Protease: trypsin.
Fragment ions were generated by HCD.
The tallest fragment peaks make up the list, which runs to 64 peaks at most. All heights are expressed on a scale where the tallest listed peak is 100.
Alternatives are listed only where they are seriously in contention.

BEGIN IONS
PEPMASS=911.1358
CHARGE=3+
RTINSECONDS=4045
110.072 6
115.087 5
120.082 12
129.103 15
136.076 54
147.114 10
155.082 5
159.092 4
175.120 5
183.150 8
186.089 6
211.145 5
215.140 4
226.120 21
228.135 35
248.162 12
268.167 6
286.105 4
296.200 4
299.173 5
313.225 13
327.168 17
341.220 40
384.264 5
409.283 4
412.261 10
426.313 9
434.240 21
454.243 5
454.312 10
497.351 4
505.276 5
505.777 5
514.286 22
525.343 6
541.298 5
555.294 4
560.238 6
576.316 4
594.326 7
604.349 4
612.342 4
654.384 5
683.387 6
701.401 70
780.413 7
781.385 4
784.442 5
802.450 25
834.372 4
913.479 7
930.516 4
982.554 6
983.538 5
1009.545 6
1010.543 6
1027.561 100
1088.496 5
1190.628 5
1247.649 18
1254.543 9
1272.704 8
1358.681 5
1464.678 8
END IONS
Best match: GGLLIAEATGVSDTAQGYPQTPGIWTK (99%)
Modified residues: none; Chemical formula: C122H191N31O40; Precursor mass error: -0.3 ppm; Backbone bonds with an ion: 15 of 26; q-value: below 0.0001
Peak assignments:
m/z 129.103: y1-H2O
m/z 136.076: immonium Y
m/z 147.114: y1
m/z 155.082: internal PG
m/z 159.092: immonium W
m/z 186.089: internal QG
m/z 226.120: internal PQ
m/z 228.135: b3
m/z 248.162: y2
m/z 268.167: internal PGI
m/z 313.225: a4
m/z 327.168: internal PQT
m/z 341.220: b4
m/z 434.240: y3
m/z 497.351: a6
m/z 505.276: y9-H2O^2+
m/z 505.777: y9-H2O^2+ M+1
m/z 514.286: y9^2+
m/z 525.343: b6
m/z 555.294: internal PGIWT
m/z 594.326: internal PQTPGI
m/z 604.349: y5
m/z 654.384: b7
m/z 683.387: y6-H2O
m/z 701.401: y6
m/z 784.442: y7-H2O
m/z 802.450: y7
m/z 913.479: y8-NH3
m/z 930.516: y8
m/z 982.554: b11
m/z 1009.545: y9-H2O
m/z 1010.543: y9-NH3
m/z 1027.561: y9
m/z 1190.628: y10
m/z 1247.649: y11
m/z 1358.681: y12-NH3